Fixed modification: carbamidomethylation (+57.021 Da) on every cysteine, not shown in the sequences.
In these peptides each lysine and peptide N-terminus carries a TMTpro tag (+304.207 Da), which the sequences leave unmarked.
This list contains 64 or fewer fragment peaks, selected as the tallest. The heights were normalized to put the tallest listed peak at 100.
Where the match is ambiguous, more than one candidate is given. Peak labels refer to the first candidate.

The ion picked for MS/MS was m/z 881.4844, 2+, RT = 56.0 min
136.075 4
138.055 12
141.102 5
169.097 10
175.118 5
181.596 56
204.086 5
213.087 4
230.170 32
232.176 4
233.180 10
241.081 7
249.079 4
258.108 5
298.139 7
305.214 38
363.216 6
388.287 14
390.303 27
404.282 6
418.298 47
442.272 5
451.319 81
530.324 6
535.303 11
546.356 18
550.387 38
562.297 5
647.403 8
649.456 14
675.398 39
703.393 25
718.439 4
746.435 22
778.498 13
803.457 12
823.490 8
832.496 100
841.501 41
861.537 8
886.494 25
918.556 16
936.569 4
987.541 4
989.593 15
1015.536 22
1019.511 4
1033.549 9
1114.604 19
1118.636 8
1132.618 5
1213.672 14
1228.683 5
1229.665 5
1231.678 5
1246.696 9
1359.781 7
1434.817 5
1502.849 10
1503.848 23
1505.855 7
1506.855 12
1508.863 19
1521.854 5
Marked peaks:
m/z 451.32: y1 +K
m/z 550.39: y2 +V
m/z 649.46: y3 +V
m/z 778.50: y4 +E
m/z 418.30: b1 +I
m/z 546.36: b2 +Q
m/z 675.40: b3 +E
m/z 746.44: b4 +A
m/z 803.46: b5 +G
m/z 861.54: y5-98
m/z 918.56: y6-98
m/z 989.59: y7-98
m/z 1118.64: y8-98
m/z 1246.70: y9-98
m/z 886.49: b6-98
m/z 1015.54: b7-98
m/z 1114.60: b8-98
m/z 1213.67: b9-98
m/z 390.30: a1
m/z 647.40: a3
m/z 718.44: a4
m/z 832.50: prec-98^2
m/z 258.11: internal QE
m/z 305.21: whole tag
Sequences that fit: {"IQEAGT[Phospho]EVVK": "99%"}
Molecular formula: C62[13C]14H131N14[15N]4O26P; Share of listed intensity explained: 59%; Bond coverage: 9 of 9; From protein: Malate dehydrogenase, mitochondrial (Mdh2, P08249); Position in protein: 230-239; Stretches of unproven order: none

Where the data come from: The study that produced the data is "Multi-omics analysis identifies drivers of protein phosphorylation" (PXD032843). Sample origin: Mus musculus. The sample: strain: Collaborative Cross strains (mixed in multiplex); material: heart; treatment: fasted 6 hours; extract: Fe-NTA phosphopeptide enrichment; multiplexed samples: male and female mice of 58 Collaborative Cross strains plus pooled reference. Peptides were generated by digestion with trypsin. Tandem mass spectra were obtained by HCD.